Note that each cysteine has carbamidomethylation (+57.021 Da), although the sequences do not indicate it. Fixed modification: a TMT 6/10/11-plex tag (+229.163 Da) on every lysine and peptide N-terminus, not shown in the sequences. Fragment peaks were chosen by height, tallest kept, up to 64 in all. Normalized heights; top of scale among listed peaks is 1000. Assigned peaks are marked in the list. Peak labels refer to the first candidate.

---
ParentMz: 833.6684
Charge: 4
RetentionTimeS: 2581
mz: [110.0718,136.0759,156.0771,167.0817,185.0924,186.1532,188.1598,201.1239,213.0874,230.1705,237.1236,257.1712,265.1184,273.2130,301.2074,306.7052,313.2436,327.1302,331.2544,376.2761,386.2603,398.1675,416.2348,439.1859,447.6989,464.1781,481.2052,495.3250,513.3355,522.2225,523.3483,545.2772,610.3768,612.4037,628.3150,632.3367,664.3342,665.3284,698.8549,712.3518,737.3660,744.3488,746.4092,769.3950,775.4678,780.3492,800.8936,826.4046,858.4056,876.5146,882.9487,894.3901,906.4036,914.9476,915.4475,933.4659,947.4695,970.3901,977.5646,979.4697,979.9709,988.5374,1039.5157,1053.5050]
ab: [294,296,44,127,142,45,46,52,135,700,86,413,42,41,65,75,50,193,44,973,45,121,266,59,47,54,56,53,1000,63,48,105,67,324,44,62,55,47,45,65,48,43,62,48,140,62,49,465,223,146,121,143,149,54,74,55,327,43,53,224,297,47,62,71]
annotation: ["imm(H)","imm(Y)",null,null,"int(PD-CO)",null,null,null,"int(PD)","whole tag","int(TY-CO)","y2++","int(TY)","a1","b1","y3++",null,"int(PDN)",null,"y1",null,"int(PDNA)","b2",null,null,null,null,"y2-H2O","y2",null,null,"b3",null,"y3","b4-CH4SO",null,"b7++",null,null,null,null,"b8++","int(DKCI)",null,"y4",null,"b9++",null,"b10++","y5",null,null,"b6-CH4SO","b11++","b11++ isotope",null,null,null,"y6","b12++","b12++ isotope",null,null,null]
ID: ADEM[Oxidation]YDKCIDLEPDNATTYVHK (confident)
Formula: C136[13C]12H230N31[15N]3O48S2 | Error: +2.6 ppm | Intensity explained: 73% | Backbone bonds with an ion: 15 of 21 | Residues whose order the peaks leave open: M4-K7, P13-A16

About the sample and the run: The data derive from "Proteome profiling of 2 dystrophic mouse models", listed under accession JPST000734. Sample source (organism): Mus musculus. Conditions of this sample: strain: C57BL/6 background; material: tibialis anterior muscle; health: mixed: healthy and Duchenne muscular dystrophy models; multiplexed genotypes: wild type, mdx, mdx52 (3 mice each); fraction: IEF fraction 32. Proteins were proteolysed with trypsin. The fragmentation method was HCD, and the measurements were made on Q Exactive.